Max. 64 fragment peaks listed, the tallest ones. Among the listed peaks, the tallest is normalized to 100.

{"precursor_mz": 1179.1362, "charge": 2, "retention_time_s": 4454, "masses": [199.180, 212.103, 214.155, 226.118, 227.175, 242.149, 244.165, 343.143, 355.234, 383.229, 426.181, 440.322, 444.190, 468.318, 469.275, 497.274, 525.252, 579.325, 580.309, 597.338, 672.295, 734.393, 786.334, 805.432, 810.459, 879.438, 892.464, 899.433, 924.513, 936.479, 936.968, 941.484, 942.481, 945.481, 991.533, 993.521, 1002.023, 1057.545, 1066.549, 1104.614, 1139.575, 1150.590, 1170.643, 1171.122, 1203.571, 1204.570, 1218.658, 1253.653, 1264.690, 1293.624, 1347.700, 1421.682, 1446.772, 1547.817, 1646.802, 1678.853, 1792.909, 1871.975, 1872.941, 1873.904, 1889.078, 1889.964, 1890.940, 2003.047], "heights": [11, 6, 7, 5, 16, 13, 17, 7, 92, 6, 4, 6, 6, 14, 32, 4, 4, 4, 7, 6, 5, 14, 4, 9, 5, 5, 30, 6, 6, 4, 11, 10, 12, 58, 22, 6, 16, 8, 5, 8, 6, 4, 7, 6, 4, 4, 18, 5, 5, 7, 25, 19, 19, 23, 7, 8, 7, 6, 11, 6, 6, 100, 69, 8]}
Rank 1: LLQLPNMTVENIVSAHQPQPK
Reliability: 0.99
Molecular formula: C104H173N29O31S
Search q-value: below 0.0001
Neutral mass: 2356.258 Da
Stretches of unproven order: P20-K21
Marked peaks: 1889.964 (y_17), 355.234 (b_3), 945.481 (y_17(2+)), 469.275 (y_4), 892.464 (y_8), 1347.700 (y_12), 1547.817 (y_14), 991.533 (y_9), 1446.772 (y_13), 1218.658 (y_11), 244.165 (y_2), 227.175 (b_2), 1002.023 (y_18(2+)), 468.318 (b_4), 734.393 (y_6), 242.149 (internal-LQ), 936.968 (y_17-17(2+)), 1872.941 (y_17-17), 199.180 (a_2), 805.432 (y_7), 1104.614 (y_10), 2003.047 (y_18), 1678.853 (y_15), 580.309 (y_5-17), 1792.909 (y_16), 343.143 (internal-PNM), 214.155 (internal-LQ-28), 212.103 (internal-PN), 444.190 (internal-PNMT), 597.338 (y_5), 993.521 (b_18(2+)), 1871.975 (b_17-17), 440.322 (a_4), 226.118 (internal-QP), 1253.653 (b_11), 810.459 (b_7), 936.479 (b_17-17(2+))

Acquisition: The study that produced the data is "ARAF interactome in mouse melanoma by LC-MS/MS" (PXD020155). The biological source of the sample is Mus musculus. The sample: strain: NRAS-mutated mouse melanoma cells; material: cultured melanoma cells; medium: HAM F-12 with 10% fetal bovine serum; extract: anti-ARAF immunoprecipitation, on-bead tryptic digest. Protease for the digest: trypsin. Setup: Q Exactive HF-X, HCD.